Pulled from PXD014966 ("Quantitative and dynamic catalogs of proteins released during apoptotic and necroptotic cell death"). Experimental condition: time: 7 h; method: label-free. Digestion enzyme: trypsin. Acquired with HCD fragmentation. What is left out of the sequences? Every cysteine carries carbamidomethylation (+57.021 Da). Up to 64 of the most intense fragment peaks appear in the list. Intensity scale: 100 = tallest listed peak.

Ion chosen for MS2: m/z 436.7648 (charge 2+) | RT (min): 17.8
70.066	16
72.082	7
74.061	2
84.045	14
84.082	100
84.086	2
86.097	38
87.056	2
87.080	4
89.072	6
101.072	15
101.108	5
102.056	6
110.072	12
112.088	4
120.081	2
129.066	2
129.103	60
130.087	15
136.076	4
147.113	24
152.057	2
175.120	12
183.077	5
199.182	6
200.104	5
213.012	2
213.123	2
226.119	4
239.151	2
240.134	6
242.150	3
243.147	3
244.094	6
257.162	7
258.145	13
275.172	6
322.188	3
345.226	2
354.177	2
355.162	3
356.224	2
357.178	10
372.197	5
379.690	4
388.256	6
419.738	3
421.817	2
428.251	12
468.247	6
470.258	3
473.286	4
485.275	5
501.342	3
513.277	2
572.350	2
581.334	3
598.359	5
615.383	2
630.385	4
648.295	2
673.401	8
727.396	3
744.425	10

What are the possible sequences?
KNELLQK
How sure: 0.99

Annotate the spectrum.
- immonium K-NH3, 84.08
- y1-H2O, 129.10
- immonium L/I, 86.10
- y1, 147.11
- y1-NH3, 130.09
- immonium Q, 101.07
- immonium E-H2O, 84.05
- y2-NH3, 258.15
- parent-NH3(2+), 428.25
- y6, 744.43
- int. NEL, 357.18
- y2-H2O, 257.16
- y2, 275.17
- immonium E, 102.06
- y3, 388.26
- b4-NH3, 468.25
- b4, 485.28
- a1, 101.11
- b5, 598.36
- y5, 630.39
- b2-NH3, 226.12
- b5-NH3, 581.33
- y4, 501.34
- b3-NH3, 355.16
- y6-NH3, 727.40
- b2, 243.15
- b3-H2O, 354.18
- immonium N, 87.06

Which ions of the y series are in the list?
y1, y2, y3, y4, y5 and y6.

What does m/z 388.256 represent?
m/z 388.256 is due to y3, that is, the last 3 residues (LQK), charge 1+.

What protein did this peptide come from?
Deoxynucleotidyltransferase terminal-interacting protein 2 (DNTTIP2, Q5QJE6), residues 600 to 606; it is shared, with other genes numbering 1.